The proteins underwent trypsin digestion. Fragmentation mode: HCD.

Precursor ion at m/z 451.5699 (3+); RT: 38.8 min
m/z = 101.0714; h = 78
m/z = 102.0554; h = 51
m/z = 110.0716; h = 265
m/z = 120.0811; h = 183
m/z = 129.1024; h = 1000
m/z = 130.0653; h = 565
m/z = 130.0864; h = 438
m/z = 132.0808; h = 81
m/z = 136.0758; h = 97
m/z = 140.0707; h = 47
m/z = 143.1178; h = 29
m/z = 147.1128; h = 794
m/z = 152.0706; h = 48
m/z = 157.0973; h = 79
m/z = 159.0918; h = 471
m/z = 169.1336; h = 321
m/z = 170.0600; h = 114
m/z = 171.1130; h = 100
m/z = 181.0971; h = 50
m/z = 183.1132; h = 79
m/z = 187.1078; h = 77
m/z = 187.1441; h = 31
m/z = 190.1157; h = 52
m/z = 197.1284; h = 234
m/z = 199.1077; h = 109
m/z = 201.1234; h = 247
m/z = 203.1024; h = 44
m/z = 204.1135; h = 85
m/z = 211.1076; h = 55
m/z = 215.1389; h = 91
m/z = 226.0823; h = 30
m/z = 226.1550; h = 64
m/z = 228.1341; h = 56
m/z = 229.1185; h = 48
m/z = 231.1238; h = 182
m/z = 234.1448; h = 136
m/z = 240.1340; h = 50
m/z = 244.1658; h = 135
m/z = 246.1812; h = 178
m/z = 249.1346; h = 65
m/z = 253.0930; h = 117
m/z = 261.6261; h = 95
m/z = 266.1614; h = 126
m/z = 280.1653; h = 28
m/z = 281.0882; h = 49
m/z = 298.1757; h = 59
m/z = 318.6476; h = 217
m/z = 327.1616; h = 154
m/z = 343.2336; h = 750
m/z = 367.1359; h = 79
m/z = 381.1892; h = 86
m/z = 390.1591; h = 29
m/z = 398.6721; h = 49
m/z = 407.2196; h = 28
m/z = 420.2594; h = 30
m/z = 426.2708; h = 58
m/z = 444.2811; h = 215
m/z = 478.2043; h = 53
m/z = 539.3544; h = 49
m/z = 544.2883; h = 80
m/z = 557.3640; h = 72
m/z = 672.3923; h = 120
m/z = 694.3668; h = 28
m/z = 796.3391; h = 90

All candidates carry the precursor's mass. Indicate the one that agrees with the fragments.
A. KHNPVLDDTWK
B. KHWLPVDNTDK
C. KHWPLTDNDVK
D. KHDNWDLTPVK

D, that is, KHDNWDLTPVK.

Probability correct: 0.99
What each peak is:
147.11 → y1
246.18 → y2
343.23 → y3
444.28 → y4
557.36 → y5
672.39 → y6
266.16 → b2
381.19 → b3
796.34 → b6
398.67 → b6²⁺
129.10 → y1-H2O
130.09 → y1-NH3
426.27 → y4-H2O
539.35 → y5-H2O
249.13 → b2-NH3
478.20 → b4-NH3
390.16 → b6-NH3²⁺
169.13 → int. PV-CO
171.11 → int. TP-CO
181.10 → int. TP-H2O
187.14 → int. LT-CO
197.13 → int. PV
199.11 → int. TP
201.12 → int. DL-CO
215.14 → int. LT
229.12 → int. DL
253.09 → int. HD
280.17 → int. TPV-H2O
298.18 → int. TPV
367.14 → int. HDN
110.07 → imm(H)
159.09 → imm(W)